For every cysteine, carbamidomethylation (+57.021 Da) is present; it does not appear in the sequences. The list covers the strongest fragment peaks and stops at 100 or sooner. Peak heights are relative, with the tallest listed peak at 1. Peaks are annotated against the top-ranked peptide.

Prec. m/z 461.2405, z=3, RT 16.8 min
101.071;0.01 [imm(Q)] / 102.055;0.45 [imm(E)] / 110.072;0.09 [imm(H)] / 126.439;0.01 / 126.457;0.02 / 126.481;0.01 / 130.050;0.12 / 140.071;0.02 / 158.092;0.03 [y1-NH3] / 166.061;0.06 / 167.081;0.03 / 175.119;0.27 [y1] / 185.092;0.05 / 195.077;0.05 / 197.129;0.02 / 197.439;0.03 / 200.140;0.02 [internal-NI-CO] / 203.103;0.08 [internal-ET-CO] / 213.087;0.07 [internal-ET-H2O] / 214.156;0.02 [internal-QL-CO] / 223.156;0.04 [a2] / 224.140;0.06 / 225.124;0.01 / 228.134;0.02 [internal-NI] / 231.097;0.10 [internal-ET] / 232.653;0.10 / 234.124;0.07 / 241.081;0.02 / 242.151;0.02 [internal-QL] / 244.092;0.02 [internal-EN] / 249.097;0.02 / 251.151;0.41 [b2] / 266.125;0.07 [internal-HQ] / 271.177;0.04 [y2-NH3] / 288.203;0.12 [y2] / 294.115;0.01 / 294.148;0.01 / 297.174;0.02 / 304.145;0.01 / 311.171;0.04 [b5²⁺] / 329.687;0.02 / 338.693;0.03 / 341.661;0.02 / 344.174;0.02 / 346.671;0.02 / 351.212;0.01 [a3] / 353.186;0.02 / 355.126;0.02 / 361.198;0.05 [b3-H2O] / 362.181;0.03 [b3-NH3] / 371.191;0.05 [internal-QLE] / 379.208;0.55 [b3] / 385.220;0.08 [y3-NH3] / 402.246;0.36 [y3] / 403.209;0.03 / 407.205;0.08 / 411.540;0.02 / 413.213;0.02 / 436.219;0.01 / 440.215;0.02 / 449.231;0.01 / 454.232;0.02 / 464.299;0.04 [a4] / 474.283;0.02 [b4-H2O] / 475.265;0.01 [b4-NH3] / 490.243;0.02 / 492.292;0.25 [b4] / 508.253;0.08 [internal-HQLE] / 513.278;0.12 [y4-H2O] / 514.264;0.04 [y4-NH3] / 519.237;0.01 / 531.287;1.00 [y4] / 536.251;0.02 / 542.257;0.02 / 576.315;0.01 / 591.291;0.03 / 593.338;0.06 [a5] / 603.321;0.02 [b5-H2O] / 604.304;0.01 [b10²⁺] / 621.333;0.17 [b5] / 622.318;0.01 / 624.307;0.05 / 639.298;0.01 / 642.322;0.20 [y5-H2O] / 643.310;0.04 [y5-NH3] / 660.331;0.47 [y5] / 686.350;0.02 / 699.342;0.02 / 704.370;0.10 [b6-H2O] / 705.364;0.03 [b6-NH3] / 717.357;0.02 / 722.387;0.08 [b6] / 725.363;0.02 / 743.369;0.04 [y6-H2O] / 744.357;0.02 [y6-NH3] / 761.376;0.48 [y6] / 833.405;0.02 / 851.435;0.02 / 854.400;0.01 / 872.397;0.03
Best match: LHQLETEENIR
Confidence: 99%
Modified residues: none; Elemental formula: C58H96N18O21; Error: -0.1 ppm; Matched intensity: 81%; Cleavages seen: 9 of 10; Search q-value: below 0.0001; Protein match: GATA-type domain-containing protein (SMACR_09133, A0A8S8ZCD0); Order not fixed by the main ion series: L1-H2

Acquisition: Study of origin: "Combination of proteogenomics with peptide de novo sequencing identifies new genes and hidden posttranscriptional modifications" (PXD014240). Sample origin: Sordaria macrospora. The sample: strain: R19027 (wild type); genotype: wild type; genome: PRJNA391581; material: mycelium; time: 7 days; medium: BMM liquid medium; method: trypsin digestion, pH 8. The peptides come from proteins digested with trypsin.